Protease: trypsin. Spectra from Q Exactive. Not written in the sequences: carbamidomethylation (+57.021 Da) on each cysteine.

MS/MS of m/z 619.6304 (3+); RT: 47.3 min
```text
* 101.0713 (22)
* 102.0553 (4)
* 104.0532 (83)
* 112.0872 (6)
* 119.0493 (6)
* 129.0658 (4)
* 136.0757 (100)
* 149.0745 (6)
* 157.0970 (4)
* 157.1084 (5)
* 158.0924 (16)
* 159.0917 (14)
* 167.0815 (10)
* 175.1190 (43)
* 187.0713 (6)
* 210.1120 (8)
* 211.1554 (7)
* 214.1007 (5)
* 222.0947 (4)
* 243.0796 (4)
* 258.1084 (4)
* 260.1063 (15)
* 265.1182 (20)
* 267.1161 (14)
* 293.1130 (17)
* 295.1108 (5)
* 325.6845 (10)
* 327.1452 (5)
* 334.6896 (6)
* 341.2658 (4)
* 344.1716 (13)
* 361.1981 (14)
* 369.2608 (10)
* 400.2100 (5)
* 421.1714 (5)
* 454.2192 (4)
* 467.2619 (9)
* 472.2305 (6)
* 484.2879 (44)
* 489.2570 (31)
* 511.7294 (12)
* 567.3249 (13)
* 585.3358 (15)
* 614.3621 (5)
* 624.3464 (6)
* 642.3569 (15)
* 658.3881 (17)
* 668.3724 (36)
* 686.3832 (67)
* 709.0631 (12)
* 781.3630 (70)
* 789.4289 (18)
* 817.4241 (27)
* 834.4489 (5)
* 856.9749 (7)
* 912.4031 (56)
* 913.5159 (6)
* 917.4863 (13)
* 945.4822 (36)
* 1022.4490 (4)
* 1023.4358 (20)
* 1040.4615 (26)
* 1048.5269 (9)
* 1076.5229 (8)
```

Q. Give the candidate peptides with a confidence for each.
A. RVLDTTMQMYEQWR
Est. probability: 0.99
Runners-up: none found

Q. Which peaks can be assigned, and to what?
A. {"Y immonium": 136.08, "M immonium": 104.05, "y5": 781.36, "b6": 686.38, "y6": 912.40, "b4": 484.29, "y1": 175.12, "b6-H2O": 668.37, "b8": 945.48, "y3": 489.26, "b7": 817.42, "y7": 1040.46, "Q immonium": 101.07, "internal-YE-CO": 265.12, "y7-NH3": 1023.44, "a7": 789.43, "internal-YE": 293.11, "a6": 658.39, "y1-NH3": 158.09, "internal-MQ": 260.11, "b5": 585.34, "y2": 361.20, "internal-MY-CO": 267.12, "W immonium": 159.09, "y2-NH3": 344.17, "a8": 917.49, "b5-H2O": 567.32, "y7-H2O++": 511.73, "b3": 369.26, "a9": 1048.53, "b4-NH3": 467.26, "b9": 1076.52, "b6-H2O++": 334.69, "y3-NH3": 472.23, "R-NH3 immonium": 112.09, "y1-H2O": 157.11, "b7-H2O++": 400.21, "internal-YEQ": 421.17, "internal-MY": 295.11, "E immonium": 102.06, "internal-EQ": 258.11, "y7-H2O": 1022.45, "a3": 341.27}